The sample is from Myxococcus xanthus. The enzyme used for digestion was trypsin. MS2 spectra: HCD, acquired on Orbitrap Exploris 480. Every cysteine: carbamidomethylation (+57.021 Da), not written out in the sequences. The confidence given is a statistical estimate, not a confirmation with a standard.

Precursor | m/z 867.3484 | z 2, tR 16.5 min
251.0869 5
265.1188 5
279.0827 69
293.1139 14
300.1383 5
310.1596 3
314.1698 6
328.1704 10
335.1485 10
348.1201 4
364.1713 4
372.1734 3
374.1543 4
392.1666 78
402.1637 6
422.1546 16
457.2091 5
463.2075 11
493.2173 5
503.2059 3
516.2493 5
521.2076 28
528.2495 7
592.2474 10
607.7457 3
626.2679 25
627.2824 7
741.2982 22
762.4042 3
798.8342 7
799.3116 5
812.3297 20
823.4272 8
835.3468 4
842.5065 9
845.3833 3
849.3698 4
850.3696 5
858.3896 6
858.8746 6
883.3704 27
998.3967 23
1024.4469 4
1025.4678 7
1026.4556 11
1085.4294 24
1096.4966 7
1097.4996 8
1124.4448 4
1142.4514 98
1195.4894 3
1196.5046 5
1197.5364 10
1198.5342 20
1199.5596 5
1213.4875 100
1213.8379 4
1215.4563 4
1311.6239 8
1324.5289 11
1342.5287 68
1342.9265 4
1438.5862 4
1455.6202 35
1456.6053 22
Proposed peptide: M(ox)MLEAGSDAADYQCR [leaning, 70%]; alternatively MM(ox)LEAGSDAADYQCR [doubtful, 25%]
Localization is not certain.
Precursor neutral mass: 1732.682 Da
Ion assignments, assuming the first: {"y11": 1213.4875, "y10": 1142.4514, "b3": 392.1666, "b2": 279.0827, "y12": 1342.5287, "y13": 1455.6202, "b4": 521.2076, "y7": 883.3704, "y4": 626.2679, "y9": 1085.4294, "y8": 998.3967, "y5": 741.2982, "y6": 812.3297, "y12-H2O": 1324.5289, "y3": 463.2075, "y2": 335.1485, "b3-CH4SO": 328.1704, "b5": 592.2474, "b5-CH4SO": 528.2495, "LEA internal": 314.1698, "a2": 251.0869, "a4": 493.2173, "b4-CH4SO": 457.2091, "a3": 364.1713, "y10-H2O": 1124.4448, "b3-H2O": 374.1543, "y13-NH3": 1438.5862, "precursor-CH4SO++": 835.3468}